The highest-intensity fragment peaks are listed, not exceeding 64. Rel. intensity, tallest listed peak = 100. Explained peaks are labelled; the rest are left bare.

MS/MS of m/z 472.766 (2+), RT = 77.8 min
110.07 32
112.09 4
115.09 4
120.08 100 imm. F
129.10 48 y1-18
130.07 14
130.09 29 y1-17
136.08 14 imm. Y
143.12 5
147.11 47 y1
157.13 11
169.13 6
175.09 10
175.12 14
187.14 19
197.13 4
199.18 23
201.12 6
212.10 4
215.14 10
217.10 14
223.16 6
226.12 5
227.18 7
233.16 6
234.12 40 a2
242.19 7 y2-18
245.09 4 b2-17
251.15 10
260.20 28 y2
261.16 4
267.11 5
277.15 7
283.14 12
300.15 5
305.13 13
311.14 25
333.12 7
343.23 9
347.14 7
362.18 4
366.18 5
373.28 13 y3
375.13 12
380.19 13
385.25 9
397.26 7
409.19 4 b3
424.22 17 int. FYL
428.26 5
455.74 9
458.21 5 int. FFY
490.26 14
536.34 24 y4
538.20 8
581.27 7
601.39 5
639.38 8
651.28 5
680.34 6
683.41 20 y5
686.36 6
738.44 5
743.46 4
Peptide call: NFFYLIK (prob. 99%)
Modified residues: none; Theoretical neutral mass: 943.5167 Da; Intensity explained: 48%; From protein: Phosphatidylinositol 4-phosphate 3-kinase C2 domain-containing subunit alpha (PIK3C2A, O00443); Protein's organism: Homo sapiens; Measured neutral mass: 943.517 Da

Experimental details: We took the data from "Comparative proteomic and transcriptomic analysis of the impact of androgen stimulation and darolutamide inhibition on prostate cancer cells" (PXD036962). The analysed material came from Homo sapiens. Sample conditions: strain: VCaP; material: prostate cancer cell line. enzyme=trypsin. Run on Q Exactive Plus, fragmented with HCD.